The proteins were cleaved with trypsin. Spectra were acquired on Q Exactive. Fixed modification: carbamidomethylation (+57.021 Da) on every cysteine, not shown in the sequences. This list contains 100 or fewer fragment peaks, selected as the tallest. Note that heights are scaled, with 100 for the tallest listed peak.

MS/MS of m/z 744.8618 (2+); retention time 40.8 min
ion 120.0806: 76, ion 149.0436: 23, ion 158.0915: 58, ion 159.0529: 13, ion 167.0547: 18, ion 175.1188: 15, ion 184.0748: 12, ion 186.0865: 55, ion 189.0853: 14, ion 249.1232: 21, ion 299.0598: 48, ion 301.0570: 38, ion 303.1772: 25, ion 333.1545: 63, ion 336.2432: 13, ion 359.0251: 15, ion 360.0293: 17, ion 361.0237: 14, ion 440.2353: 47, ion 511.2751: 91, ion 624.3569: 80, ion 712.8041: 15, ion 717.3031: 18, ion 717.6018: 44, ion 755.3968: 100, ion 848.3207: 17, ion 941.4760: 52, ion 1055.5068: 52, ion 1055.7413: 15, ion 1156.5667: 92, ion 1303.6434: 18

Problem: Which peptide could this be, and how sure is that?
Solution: NAFTNWMIAHQR
Reliability: very high

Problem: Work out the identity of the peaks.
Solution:
immonium F	120.08
a2	158.09
y1	175.12
b2	186.09
int(FT)	249.12
y2	303.18
b3	333.15
y3	440.24
y4	511.28
y5	624.36
b6-NH3	717.30
y6	755.40
y7	941.48
y9	1156.57
y10	1303.64

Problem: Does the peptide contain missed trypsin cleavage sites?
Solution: It has none.